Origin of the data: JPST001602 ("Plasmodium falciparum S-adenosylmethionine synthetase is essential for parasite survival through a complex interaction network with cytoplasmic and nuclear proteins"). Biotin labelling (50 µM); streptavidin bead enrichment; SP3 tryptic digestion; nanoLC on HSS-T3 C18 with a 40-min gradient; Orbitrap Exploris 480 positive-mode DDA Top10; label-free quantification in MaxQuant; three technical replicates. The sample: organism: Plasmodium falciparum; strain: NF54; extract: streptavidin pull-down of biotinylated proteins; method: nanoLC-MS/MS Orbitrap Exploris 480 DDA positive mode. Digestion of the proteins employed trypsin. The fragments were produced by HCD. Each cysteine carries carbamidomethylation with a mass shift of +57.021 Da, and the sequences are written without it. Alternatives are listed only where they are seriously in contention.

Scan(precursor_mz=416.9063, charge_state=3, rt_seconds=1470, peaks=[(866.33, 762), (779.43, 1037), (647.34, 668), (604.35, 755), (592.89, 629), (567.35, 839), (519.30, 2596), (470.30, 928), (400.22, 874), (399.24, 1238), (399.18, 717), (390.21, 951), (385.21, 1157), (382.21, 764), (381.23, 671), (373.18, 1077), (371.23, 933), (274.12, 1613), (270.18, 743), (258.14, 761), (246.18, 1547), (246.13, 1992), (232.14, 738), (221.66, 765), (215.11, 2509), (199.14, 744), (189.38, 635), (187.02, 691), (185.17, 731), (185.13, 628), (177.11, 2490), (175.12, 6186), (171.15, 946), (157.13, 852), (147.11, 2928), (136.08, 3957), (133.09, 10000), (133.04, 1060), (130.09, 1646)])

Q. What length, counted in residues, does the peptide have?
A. 10 residues long.

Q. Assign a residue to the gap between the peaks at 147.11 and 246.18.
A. Observed difference: 99.07. Matching residue: valine (V). Residue mass: 99.07.

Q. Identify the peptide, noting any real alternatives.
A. LKEVPYCIVK [0.99]

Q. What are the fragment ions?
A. 130.09 is y1-NH3+ | 133.04 is imm. C(cam) | 136.08 is imm. Y | 147.11 is y1+ | 177.11 is b3-H2O++ | 246.18 is y2+ | 371.23 is b3+ | 390.21 is y6++ | 470.30 is b4+ | 519.30 is y4+ | 567.35 is b5+

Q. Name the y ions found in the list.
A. y1, y2, y4 and y6.

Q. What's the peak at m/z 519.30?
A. Ion y4+ is the peak at m/z 519.30: the last 4 residues (CIVK), charge 1+.

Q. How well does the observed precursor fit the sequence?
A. Theoretical m/z = 416.9055, thus error = +1.8 ppm.